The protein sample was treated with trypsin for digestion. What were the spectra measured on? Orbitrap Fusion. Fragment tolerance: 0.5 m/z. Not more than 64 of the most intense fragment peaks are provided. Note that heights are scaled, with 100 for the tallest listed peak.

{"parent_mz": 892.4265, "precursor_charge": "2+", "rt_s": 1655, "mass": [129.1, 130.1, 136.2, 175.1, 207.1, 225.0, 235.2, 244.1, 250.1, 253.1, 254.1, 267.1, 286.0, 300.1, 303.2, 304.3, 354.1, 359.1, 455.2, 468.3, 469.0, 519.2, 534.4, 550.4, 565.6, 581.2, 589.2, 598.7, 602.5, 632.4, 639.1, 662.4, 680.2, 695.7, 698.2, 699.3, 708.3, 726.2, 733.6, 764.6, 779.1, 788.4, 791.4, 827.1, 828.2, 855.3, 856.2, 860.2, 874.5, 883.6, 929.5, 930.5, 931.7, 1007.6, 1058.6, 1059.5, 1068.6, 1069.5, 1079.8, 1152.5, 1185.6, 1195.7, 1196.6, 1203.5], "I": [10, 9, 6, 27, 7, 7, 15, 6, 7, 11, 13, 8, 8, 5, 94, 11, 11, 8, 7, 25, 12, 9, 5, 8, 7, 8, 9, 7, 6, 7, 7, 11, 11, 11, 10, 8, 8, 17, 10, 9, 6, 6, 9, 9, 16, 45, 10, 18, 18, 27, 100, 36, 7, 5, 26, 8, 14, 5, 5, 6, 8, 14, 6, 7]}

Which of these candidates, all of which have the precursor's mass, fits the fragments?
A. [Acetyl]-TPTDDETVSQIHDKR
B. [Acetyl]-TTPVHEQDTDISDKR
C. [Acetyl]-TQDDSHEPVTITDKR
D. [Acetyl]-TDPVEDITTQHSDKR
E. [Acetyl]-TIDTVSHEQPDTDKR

[Acetyl]-TQDDSHEPVTITDKR, choice C. Count the b and y ions that match: 3 for A, 3 for B, 14 for C, 4 for D and 4 for E.

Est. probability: 0.99
Labelled peaks: 175.1: y_1, 244.1: a_2, 254.1: b_2-H2O, 303.2: y_2, 359.1: a_3, 519.2: y_4, 589.2: b_5, 632.4: y_5, 698.2: a_6, 708.3: b_6-H2O, 726.2: b_6, 855.3: b_7, 856.2: b_7 M+1, 883.6: prec-H2O++, 929.5: y_8, 930.5: y_8 M+1, 1058.6: y_9, 1059.5: y_9 M+1, 1152.5: b_10, 1195.7: y_10, 1196.6: y_10 M+1